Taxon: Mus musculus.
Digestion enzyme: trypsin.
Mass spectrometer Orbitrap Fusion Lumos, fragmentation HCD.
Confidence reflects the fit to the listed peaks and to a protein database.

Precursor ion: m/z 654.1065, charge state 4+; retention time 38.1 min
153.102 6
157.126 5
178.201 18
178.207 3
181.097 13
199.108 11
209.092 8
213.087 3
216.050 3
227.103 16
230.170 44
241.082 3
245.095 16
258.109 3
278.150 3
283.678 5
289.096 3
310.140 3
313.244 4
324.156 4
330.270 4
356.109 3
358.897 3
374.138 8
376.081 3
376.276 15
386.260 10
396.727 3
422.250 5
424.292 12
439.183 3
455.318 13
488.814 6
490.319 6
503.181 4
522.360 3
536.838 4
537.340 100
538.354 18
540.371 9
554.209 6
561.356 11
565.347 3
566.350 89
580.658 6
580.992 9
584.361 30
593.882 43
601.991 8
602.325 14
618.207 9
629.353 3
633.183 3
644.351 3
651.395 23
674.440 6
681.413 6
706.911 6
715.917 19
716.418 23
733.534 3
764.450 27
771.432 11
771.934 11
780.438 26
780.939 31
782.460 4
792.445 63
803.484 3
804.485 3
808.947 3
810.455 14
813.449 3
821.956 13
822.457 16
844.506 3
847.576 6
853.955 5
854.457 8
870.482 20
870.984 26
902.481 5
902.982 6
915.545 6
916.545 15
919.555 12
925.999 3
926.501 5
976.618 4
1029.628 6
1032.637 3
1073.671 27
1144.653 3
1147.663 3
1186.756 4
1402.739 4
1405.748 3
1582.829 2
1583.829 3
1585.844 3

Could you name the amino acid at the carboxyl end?
Lysine [K].

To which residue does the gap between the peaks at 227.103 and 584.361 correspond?
The gap amounts to 357.258; the matching residue is lysine (K) with a TMT 6/10/11-plex tag at residue mass 357.258.

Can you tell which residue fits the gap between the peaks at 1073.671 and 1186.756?
Gap 113.085: leucine or isoleucine (L/I), residue mass 113.084.

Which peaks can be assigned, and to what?
376.276 y1 +K(tmt)
733.534 y2 +K(tmt)
847.576 y3 +N
424.292 y3²⁺
976.618 y4 +E
488.814 y4²⁺
1073.671 y5 +P
537.340 y5²⁺
1186.756 y6 +L
593.882 y6²⁺
651.395 y7²⁺ +D
715.917 y8²⁺ +E
780.438 y9²⁺ +E
853.955 y10²⁺ +M(ox)
902.481 y11²⁺ +P
601.991 y11³⁺
227.103 b2 +EP
584.361 b3 +K(tmt)
681.413 b4 +P
810.455 b5 +E
706.911 y8-H2O²⁺
771.432 y9-H2O²⁺
821.956 y10-CH4SO²⁺
870.482 y11-CH4SO²⁺
209.092 b2-H2O
566.350 b3-H2O
283.678 b3-H2O²⁺
792.445 b5-H2O
396.727 b5-H2O²⁺
199.108 a2
782.460 a5
245.095 int. PM(ox)
324.156 int. PEP
374.138 int. EPM(ox)
455.318 int. PK(tmt)
503.181 int. EPM(ox)E
618.207 int. PM(ox)EED
230.170 cleaved tag
602.325 y11³⁺ M+1
716.418 y8²⁺ M+1
771.934 y9-H2O²⁺ M+1
780.939 y9²⁺ M+1
822.457 y10-CH4SO²⁺ M+1
854.457 y10²⁺ M+1
870.984 y11-CH4SO²⁺ M+1
902.982 y11²⁺ M+1

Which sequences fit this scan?
EPK(tmt)PEPM(ox)EEDLPENK(tmt)K(tmt) [firm]

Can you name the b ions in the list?
b2, b3, b4 and b5.

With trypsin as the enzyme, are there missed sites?
Yes; the enzyme missed 1, after K15.

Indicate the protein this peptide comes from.
Stress-induced-phosphoprotein 1 (Stip1, Q60864), residues 208 to 223.